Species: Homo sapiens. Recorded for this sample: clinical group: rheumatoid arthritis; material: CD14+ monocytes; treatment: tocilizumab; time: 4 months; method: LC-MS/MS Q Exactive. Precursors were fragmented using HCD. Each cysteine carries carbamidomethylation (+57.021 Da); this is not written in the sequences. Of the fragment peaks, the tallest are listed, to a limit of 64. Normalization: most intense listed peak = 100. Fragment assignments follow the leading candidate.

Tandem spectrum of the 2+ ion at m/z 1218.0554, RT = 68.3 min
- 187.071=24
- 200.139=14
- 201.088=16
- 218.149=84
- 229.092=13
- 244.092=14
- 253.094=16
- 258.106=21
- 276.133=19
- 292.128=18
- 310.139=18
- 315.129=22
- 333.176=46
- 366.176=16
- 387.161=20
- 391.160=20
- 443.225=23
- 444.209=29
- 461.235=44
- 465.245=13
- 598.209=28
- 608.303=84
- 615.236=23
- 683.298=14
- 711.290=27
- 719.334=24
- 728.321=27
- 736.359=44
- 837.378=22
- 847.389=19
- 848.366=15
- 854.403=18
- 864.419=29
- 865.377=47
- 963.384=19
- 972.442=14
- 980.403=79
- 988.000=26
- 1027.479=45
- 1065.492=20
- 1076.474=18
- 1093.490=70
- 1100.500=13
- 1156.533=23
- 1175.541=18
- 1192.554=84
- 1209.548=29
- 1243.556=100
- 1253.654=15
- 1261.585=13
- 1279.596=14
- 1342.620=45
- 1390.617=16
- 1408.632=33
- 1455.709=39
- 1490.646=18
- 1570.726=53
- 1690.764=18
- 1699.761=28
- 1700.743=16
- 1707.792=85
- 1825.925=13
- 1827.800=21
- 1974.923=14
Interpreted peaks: 218.149 is y2+ +AK; 333.176 is y3+ +D; 461.235 is y4+ +Q; 608.303 is y5+ +F; 736.359 is y6+ +Q; 864.419 is y7+ +Q; 1027.479 is y8+ +Y; 1156.533 is y9+ +E; 1243.556 is y10+ +S; 1342.620 is y11+ +V; 1455.709 is y12+ +L; 1570.726 is y13+ +D; 1707.792 is y14+ +H; 854.403 is y14++; 187.071 is b2+ +GE; 258.106 is b3+ +A; 615.236 is b6+ +ENN; 728.321 is b7+ +I; 865.377 is b8+ +H; 980.403 is b9+ +D; 1093.490 is b10+ +L; 1192.554 is b11+ +V; 1279.596 is b12+ +S; 1408.632 is b13+ +E; 1699.761 is b15+ +YQ; 1827.800 is b16+ +Q; 200.139 is y2-H2O+; 443.225 is y4-H2O+; 444.209 is y4-NH3+; 719.334 is y6-NH3+; 847.389 is y7-NH3+; 1690.764 is y14-NH3+; 598.209 is b6-NH3+; 711.290 is b7-NH3+; 963.384 is b9-NH3+; 1076.474 is b10-NH3+; 1175.541 is b11-NH3+; 1261.585 is b12-H2O+; 1390.617 is b13-H2O+; 837.378 is a8+; 1065.492 is a10+; 1209.548 is prec-NH3++; 201.088 is int(EA); 229.092 is int(NN); 244.092 is int(EN); 253.094 is int(HD); 276.133 is int(QF); 292.128 is int(YQ); 315.129 is int(AEN); 366.176 is int(IHD); 391.160 is int(FQD); 465.245 is int(HDLV)
Hits:
* GEAENNIHDLVSEYQQFQDAK [99%]
Formula: C104H155N29O39; Intensity explained: 90%; Species: Homo sapiens; Observed mass: 2434.096 Da; Order not shown by the fragments: G1-E2, E4-N6, A20-K21